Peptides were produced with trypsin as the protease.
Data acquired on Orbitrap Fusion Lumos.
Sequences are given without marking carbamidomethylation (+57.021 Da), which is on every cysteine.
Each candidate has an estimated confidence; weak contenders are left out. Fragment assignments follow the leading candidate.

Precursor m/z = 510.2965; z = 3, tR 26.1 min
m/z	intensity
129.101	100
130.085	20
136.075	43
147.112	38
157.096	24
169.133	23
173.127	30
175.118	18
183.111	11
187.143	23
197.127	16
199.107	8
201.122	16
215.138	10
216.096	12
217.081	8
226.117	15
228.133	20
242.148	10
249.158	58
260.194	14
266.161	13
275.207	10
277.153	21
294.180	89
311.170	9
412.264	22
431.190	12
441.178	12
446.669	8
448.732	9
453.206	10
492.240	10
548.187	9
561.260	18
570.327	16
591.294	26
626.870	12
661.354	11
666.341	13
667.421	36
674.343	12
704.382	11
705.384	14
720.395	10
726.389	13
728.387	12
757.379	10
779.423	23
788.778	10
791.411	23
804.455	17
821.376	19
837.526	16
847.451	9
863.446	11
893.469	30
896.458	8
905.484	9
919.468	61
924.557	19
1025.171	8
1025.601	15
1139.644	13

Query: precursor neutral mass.
1527.868 Da = 3 × (m/z − 1.00728).

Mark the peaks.
129.10: y1-H2O; 130.09: y1-NH3; 136.08: Y immonium; 147.11: y1; 249.16: a2; 275.21: y2; 277.15: b2; 412.26: y3; 492.24: YINT internal; 570.33: y11++; 626.87: y12++; 667.42: y6; 674.34: b6-H2O; 837.53: y8; 924.56: y9; 1025.60: y10; 1139.64: y11

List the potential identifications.
- IYINTSGIGVVHKK (prob. 0.99)
Probable second peptide in the scan: VGASISEDIK [z=2] - 157.10: b2; 228.13: b3; 260.19: y2; 591.29: y5; 704.38: y6; 791.41: y7; 919.47: y9